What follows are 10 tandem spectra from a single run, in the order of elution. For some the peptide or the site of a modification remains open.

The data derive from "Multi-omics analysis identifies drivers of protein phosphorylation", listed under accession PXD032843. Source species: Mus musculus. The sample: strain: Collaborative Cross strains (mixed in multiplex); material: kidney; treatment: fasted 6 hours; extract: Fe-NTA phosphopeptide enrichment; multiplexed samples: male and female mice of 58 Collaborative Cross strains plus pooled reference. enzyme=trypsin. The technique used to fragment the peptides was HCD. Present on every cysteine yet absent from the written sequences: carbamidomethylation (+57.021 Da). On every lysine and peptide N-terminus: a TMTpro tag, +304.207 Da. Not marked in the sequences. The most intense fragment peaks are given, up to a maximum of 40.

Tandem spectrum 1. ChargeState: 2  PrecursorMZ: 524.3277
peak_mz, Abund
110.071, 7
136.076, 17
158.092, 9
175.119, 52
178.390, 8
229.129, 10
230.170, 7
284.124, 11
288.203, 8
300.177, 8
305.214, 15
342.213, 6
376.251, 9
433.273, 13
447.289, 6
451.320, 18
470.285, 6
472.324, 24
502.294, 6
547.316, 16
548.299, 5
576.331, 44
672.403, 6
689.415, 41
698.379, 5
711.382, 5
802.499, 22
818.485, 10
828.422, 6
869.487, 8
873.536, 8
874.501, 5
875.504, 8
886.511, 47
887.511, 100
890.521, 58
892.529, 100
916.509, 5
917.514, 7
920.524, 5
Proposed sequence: AAEILAR - moderate; or AAELLAR - very low
Identified fragments (top candidate):
175.119,y1+
472.324,y4+
672.403,y6+
376.251,b1+
447.289,b2+
576.331,b3+
689.415,b4+
802.499,b5+
873.536,b6+
158.092,y1-NH3+
229.129,y2-NH3+
342.213,y3-NH3+
305.214,tag ion

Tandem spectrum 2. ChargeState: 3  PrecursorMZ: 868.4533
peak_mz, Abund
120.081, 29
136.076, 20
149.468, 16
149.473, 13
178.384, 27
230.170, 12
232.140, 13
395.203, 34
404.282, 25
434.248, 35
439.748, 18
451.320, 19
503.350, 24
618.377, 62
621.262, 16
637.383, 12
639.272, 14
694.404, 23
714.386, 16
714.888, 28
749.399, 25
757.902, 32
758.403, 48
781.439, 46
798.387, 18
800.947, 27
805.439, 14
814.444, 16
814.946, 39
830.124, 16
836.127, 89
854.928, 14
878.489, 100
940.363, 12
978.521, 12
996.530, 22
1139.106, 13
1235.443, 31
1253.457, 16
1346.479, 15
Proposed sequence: no reliable match

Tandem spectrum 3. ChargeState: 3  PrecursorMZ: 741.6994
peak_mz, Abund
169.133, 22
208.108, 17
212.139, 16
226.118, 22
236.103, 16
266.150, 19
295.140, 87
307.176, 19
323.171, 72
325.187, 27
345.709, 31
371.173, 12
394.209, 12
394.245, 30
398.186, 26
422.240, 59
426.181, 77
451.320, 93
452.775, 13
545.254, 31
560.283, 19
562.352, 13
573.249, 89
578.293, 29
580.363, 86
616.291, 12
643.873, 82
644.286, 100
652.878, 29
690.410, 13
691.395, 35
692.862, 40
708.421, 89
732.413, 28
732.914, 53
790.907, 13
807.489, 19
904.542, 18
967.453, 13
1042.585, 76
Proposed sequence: unknown

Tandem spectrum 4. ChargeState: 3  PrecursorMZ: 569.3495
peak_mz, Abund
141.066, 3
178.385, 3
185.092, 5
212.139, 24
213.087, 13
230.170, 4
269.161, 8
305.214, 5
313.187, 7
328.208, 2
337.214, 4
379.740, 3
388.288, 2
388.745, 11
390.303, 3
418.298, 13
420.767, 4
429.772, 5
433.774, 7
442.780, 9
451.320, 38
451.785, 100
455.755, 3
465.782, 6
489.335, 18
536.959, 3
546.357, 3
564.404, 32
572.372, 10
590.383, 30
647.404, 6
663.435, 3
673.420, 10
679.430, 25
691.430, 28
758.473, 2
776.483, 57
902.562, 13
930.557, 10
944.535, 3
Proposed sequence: SPGLLGTPDLK - high
Mass error: -0.3 ppm
Identified fragments:
451.320,y1+
564.404,y2+
679.430,y3+
776.483,y4+
388.745,y4++
930.557,b7+
758.473,y4-H2O+
379.740,y4-H2O++
902.562,a7+
305.214,tag ion

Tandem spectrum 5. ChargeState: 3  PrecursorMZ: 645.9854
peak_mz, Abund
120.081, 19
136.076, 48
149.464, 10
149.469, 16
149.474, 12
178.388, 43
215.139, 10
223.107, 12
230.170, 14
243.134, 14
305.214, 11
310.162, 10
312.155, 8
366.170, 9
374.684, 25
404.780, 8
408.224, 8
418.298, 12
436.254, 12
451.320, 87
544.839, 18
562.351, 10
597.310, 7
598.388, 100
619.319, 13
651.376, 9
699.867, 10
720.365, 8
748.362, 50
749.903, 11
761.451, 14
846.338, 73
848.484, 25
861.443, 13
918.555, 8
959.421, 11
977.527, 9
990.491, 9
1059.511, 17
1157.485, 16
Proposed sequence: no confident match

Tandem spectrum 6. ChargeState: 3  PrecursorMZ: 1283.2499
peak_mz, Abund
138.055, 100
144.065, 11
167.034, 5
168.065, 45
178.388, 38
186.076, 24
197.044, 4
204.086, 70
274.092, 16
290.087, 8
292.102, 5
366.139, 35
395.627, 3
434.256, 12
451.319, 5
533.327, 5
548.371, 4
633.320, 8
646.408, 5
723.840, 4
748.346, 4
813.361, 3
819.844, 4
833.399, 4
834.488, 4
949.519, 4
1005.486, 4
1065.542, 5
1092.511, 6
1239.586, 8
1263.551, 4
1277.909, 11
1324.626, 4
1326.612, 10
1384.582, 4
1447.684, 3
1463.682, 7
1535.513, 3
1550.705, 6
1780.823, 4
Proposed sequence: EVITSDDGSDCGDATELDISHSFSGSLDELSER - high
Mass error: +2.4 ppm
Identified fragments:
633.320,y5+
748.346,y6+
1005.486,y9+
1092.511,y10+
1239.586,y11+
1326.612,y12+
1463.682,y13+
1550.705,y14+
434.256,b1+
533.327,b2+
646.408,b3+
834.488,b5+
949.519,b6+

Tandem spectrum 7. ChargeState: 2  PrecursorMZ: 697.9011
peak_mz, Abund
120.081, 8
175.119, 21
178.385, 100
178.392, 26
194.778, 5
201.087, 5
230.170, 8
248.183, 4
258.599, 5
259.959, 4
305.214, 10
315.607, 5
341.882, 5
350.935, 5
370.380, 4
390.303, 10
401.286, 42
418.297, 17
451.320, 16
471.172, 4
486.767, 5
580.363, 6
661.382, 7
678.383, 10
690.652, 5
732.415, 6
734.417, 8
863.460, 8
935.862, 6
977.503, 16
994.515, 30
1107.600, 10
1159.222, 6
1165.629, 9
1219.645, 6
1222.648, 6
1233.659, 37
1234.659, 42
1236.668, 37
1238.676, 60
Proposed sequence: INEAFDLLR - very high
Mass error: -1.0 ppm
Identified fragments:
175.119,y1+
401.286,y3+
734.417,y6+
863.460,y7+
977.503,y8+
418.297,b1+
661.382,b3+
732.415,b4+
994.515,b6+
1107.600,b7+
390.303,a1+
120.081,immonium F
305.214,tag ion

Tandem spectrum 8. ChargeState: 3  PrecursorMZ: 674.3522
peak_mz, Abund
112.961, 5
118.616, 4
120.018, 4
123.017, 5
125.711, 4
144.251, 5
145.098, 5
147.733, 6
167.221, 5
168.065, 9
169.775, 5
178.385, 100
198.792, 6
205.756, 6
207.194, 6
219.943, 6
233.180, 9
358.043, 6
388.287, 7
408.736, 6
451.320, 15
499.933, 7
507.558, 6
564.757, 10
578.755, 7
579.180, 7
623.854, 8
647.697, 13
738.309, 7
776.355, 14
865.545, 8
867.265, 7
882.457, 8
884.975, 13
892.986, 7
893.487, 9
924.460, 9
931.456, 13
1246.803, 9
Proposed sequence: none found

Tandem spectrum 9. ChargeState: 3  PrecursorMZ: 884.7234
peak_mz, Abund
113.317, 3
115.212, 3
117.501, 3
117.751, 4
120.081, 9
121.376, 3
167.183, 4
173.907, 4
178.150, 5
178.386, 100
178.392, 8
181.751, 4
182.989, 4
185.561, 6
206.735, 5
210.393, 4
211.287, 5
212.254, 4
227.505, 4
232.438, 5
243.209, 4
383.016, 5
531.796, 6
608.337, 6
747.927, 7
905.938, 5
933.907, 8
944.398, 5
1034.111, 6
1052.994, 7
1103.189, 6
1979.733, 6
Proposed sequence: none found

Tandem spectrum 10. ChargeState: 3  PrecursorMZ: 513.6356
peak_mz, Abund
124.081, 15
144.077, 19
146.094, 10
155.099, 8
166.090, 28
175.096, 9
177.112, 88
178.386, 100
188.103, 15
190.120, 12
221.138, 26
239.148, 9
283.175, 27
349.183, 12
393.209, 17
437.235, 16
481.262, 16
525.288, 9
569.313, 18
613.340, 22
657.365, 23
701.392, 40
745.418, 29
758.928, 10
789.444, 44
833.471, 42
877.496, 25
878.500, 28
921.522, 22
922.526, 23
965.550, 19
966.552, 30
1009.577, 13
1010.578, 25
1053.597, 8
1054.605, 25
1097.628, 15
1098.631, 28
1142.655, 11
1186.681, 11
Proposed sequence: unidentified